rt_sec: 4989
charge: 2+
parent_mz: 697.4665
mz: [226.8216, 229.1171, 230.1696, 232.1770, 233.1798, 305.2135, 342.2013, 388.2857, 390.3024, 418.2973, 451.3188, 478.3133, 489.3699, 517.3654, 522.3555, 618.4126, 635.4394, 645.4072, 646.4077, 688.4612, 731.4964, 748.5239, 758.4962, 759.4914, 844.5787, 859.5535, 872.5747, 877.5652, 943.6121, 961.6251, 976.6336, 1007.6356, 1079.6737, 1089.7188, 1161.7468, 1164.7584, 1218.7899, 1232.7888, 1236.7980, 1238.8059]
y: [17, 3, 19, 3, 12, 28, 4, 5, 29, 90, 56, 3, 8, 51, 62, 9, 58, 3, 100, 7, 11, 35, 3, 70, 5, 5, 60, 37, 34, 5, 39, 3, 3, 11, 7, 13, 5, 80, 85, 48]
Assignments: y1 451.3188 | y2 522.3555 | y3 635.4394 | y4 748.5239 | y5 877.5652 | y6 976.6336 | b1 418.2973 | b2 517.3654 | b3 646.4077 | b4 759.4914 | b5 872.5747 | b6 943.6121 | y4-NH3 731.4964 | y5-H2O 859.5535 | a1 390.3024 | a2 489.3699 | a3 618.4126 | a5 844.5787 | precursor-H2O²⁺ 688.4612 | internal-VE 229.1171 | internal-VEI 342.2013 | tag ion 305.2135
Sequence: [+304.2071]-LVEILAK[+304.2071], probability 0.95
Modified residues: a TMTpro tag on the N-terminus and a TMTpro tag on K7; Chemical formula: C53[13C]14H118N10[15N]4O16; Theoretical neutral mass: 1392.9201 Da; Matched intensity: 71%; Bonds covered: 6 of 6; Protein: Pmm protein (pmm, Q6MRQ8); Location: 345-351; Protein's organism: Bdellovibrio bacteriovorus; Observed mass: 1392.918 Da; Stretches of unproven order: none

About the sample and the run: The analysed material came from Bdellovibrio bacteriovorus HD100. The sample: strain: HD100 and K-12 MG1655; material: cell pellet; genotype: wild type; medium: Ca/HEPES buffer. Enzyme: trypsin. These spectra were measured on Orbitrap Fusion Lumos.